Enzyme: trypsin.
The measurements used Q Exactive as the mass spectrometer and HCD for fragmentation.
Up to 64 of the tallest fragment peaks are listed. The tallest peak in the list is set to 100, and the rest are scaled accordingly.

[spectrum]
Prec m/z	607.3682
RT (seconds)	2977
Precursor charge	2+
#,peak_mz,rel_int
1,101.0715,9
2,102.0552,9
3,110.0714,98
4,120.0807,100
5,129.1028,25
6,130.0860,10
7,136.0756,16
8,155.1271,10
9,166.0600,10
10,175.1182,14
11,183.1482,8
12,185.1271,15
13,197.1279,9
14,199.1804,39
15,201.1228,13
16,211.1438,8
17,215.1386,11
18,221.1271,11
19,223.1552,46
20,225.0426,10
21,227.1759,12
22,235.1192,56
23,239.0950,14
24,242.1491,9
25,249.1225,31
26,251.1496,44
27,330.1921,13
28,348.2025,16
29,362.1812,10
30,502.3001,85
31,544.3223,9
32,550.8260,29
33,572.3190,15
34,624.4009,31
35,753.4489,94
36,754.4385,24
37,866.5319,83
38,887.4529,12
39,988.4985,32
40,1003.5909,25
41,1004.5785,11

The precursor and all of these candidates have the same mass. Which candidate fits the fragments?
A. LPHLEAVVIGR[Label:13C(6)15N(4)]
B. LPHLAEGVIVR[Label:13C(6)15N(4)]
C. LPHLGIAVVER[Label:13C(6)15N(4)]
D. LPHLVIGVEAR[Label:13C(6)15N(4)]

A, sequence LPHLEAVVIGR[Label:13C(6)15N(4)]. Matching b and y ions: 10 for A, 8 for B, 8 for C and 8 for D.

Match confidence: almost certain, 99%
Interpreted peaks:
m/z 185.1271: y1
m/z 242.1491: y2
m/z 624.4009: y6
m/z 753.4489: y7
m/z 866.5319: y8
m/z 1003.5909: y9
m/z 502.3001: y9^2
m/z 550.8260: y10^2
m/z 211.1438: b2
m/z 348.2025: b3
m/z 330.1921: b3-18
m/z 572.3190: b5-18
m/z 183.1482: a2
m/z 223.1552: internal HL-28
m/z 235.1192: internal PH
m/z 251.1496: internal HL
m/z 102.0552: immonium E
m/z 110.0714: immonium H